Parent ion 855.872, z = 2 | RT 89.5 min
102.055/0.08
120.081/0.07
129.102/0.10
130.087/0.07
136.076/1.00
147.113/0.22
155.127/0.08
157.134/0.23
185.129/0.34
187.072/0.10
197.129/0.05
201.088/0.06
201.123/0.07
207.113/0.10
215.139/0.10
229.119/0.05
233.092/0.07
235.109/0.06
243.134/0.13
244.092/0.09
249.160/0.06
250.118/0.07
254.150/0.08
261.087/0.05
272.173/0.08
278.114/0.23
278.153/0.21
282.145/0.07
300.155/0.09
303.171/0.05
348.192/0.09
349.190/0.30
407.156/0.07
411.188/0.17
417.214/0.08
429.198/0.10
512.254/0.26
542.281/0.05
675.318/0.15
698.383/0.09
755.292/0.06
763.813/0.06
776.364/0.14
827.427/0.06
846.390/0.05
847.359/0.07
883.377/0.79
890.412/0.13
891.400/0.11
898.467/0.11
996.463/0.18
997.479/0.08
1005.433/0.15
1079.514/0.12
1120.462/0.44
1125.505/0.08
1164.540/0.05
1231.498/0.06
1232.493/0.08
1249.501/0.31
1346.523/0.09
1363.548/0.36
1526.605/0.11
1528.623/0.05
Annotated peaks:
mz,ion
147.113,y1 +K
278.153,y2 +M
349.190,y3 +A
512.254,y4 +Y
675.318,y5 +Y
776.364,y6 +T
890.412,y7 +N
1005.433,y8 +D
1120.462,y9 +N(+0.98)
1249.501,y10 +E
1363.548,y11 +N
1526.605,y12 +Y
763.813,y12 2+
185.129,b2 +LA
348.192,b3 +Y
129.102,y1-H2O
130.087,y1-NH3
1231.498,y10-H2O
1346.523,y11-NH3
755.292,y12-NH3 2+
157.134,a2
847.359,parent-NH3 2+
207.113,AY-CO internal
235.109,AY internal
244.092,NE internal
250.118,YN-CO internal
278.114,YN internal
407.156,YNE internal
102.055,E immonium
136.076,Y immonium
1232.493,y10-H2O isotope
Best match: LAYNEN(+0.98)DNTYYAMK (0.98)
Elemental formula: C75H107N17O27S
Monoisotopic mass: 1709.7243 Da
Species: Homo sapiens

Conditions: Sample origin: Homo sapiens. Recorded for this sample: material: prostate tissue, FFPE radical prostatectomy; extract: whole cell protein extract, FASP digest; method: super-SILAC spike-in, SAX fractionation, Q Exactive. The digestion used trypsin. Tandem mass spectra were obtained by HCD.